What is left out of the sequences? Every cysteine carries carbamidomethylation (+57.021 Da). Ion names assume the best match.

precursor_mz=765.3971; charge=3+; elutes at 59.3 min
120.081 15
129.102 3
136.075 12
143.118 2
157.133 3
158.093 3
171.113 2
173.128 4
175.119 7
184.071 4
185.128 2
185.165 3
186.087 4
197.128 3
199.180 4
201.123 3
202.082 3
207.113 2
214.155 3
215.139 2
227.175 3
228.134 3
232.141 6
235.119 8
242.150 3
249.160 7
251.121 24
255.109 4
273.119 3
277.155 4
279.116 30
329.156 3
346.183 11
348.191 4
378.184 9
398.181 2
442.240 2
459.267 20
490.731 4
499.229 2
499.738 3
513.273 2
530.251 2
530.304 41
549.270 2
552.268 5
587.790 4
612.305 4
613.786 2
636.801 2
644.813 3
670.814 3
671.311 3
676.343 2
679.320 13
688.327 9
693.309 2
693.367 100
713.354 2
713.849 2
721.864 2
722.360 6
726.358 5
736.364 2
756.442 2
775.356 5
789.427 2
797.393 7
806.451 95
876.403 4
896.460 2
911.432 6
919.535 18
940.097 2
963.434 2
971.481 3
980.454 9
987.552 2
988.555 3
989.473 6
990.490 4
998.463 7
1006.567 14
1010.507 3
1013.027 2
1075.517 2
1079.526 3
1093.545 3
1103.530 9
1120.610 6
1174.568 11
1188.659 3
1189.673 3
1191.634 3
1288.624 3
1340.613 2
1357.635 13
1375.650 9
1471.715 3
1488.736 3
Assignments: 120.081 is Imm-F, 136.075 is Imm-Y, 157.133 is int AL-CO, 158.093 is y1-NH3, 173.128 is int SI-CO, 175.119 is y1, 184.071 is int NS-H2O, 185.128 is int AL, 186.087 is int NA, 197.128 is int VP, 199.180 is int II-CO, 201.123 is int SI, 202.082 is int NS, 215.139 is int TL, 227.175 is int II, 228.134 is int LN, 232.141 is y2, 235.119 is int PH, 249.160 is int IY-CO, 251.121 is a2, 255.109 is int ANS-H2O, 273.119 is int ANS, 277.155 is int IY, 279.116 is b2, 329.156 is y3-NH3, 346.183 is y3, 348.191 is int IYA, 378.184 is b3, 398.181 is int PHY, 442.240 is y4-NH3, 459.267 is y4, 499.229 is int PHYT, 513.273 is y5-NH3, 530.304 is y5, 552.268 is b9^2, 587.790 is b10^2, 644.813 is b11^2, 676.343 is y6-NH3, 679.320 is b12-H2O^2, 688.327 is b12^2, 693.367 is y6, 726.358 is int PHYTLN, 775.356 is b6, 789.427 is y7-NH3, 806.451 is y7, 876.403 is b7, 919.535 is y8, 971.481 is b8-H2O, 988.555 is y9-H2O, 1006.567 is y9, 1103.530 is b9, 1120.610 is y10, 1174.568 is b10, 1191.634 is y11, 1288.624 is b11, 1357.635 is b12-H2O, 1375.650 is b12, 1471.715 is b13-NH3, 1488.736 is b13
Match: MFVPHYTLNANSIIYALNGR (firm)
Error: +0.7 ppm; Intensity explained: 82%; Bonds covered: 15 of 19; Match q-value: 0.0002

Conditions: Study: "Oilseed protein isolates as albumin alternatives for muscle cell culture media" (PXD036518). The sample: organism: Glycine max; material: soybean protein isolate; extract: alkaline extraction, acid precipitation, soluble at pH 7.2, ultrafiltration 3 kDa. Proteins were proteolysed with trypsin. Instrument: Orbitrap Exploris 480, HCD.